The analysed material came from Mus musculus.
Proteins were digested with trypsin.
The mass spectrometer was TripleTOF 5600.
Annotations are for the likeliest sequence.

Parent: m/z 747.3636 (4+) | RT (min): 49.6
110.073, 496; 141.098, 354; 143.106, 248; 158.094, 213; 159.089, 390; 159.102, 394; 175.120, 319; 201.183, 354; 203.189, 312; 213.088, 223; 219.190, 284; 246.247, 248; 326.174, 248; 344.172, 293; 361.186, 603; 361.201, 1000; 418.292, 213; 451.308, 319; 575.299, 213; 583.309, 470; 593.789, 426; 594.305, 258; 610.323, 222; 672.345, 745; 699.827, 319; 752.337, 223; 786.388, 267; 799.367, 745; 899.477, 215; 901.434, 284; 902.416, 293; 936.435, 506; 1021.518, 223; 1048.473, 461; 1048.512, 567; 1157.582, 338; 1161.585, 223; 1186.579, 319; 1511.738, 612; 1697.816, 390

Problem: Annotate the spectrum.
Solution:
y2 361.201
y5 672.345
b4 799.367
b10 1511.738
b5 936.435
immonium H 110.073
b2 583.309
y8 1048.473
b7++ 593.789
b11 1697.816
y1 175.120
b9++ 699.827
b7 1186.579
y2-NH3 344.172
y7 901.434
y6 786.388
internal-PD 213.088
y9 1161.585
y4 575.299
y1-NH3 158.094

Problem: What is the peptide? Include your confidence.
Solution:
#1 (+304.21)-YDTDHLHPDLWQIFDNPVDWR - 99%

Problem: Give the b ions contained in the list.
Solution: b2, b4, b5, b7, b9, b10 and b11.

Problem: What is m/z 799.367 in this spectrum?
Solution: m/z 799.367 is identified as b4, representing the first 4 residues (YDTD), charge 1+.